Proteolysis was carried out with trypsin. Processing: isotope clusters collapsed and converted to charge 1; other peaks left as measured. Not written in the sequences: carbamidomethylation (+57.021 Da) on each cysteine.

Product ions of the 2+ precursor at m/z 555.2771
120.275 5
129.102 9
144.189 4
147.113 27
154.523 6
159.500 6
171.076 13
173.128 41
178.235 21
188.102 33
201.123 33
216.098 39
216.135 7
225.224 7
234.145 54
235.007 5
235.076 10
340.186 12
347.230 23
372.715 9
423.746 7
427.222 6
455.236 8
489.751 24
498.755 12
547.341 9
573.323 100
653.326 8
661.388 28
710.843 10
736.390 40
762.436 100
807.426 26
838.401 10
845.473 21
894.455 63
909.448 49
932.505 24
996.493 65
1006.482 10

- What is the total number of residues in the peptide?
  10 amino acid residues.

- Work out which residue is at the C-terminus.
  K (lysine).

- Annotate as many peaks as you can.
  147.113 y(1) | 234.145 y(2) | 573.323 y(5) | 736.390 y(6) | 807.426 y(7) | 894.455 y(8) | 216.098 b(2) | 129.102 y(1)-H2O | 216.135 y(2)-H2O | 188.102 a(2) | 340.186 internal PLE | 427.222 internal PLES

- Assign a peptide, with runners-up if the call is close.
  NTSAYPLESK - 98%

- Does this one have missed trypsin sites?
  No.

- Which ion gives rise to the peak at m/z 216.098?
  m/z 216.098 is identified as b(2), representing the first 2 residues (NT), charge 1+.